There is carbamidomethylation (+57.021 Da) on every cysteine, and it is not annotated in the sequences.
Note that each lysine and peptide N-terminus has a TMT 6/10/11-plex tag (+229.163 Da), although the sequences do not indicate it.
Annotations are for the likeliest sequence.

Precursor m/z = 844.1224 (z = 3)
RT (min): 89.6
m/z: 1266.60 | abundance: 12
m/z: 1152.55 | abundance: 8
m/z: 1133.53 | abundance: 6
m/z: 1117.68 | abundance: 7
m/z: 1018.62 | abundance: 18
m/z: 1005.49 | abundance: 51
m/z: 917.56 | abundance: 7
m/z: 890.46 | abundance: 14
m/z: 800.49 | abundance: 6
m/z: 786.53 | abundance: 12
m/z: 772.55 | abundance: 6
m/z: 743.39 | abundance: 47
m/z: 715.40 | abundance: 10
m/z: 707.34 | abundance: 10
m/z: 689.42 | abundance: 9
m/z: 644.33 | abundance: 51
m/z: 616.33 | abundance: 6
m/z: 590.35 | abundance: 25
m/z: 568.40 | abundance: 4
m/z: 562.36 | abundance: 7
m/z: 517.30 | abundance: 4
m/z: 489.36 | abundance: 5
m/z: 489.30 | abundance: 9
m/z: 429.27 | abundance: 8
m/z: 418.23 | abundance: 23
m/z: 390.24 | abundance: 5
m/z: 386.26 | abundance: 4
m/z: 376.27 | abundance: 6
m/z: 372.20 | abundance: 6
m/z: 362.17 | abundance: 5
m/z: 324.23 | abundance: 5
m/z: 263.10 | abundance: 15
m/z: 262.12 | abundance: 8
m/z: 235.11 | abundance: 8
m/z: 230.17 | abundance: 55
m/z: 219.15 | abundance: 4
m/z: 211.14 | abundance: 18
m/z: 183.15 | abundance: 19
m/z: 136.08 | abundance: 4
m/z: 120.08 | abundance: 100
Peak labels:
mz,ion
429.27,y4
786.53,y5 +K
917.56,y6 +M
1018.62,y7 +T
1117.68,y8 +V
418.23,b2 +GM
644.33,b4 +PE
743.39,b5 +V
890.46,b6 +F
1005.49,b7 +D
1152.55,b8 +F
1266.60,b9 +N
390.24,a2
616.33,a4
715.40,a5
183.15,PI-CO internal
211.14,PI internal
235.11,FD-CO internal
262.12,FN internal
263.10,FD internal
324.23,PIL internal
362.17,VFD internal
489.30,MK internal
568.40,KPI internal
590.35,TMK internal
689.42,VTMK internal
120.08,imm F
230.17,whole tag
First choice: GMPEVFDFNFVTMKPILS
Match probability: 99%
Competing matches: nothing close
Modifications: only the fixed ones; Formula: C113[13C]8H186N22[15N]2O30S2; Precursor error: +1.4 ppm; Backbone bonds with an ion: 12 of 17; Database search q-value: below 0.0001; Protein's organism: Mus musculus; Observed mass: 2529.345 Da; Residues the ladder does not order: G1-M2, P3-E4, P15-S18

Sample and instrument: Derived from Mus musculus. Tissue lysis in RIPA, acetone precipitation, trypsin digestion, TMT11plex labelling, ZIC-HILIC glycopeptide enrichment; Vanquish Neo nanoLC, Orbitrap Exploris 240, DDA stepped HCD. Cleaved with trypsin. Instrument used: Orbitrap Exploris 240. Fragmentation used: HCD.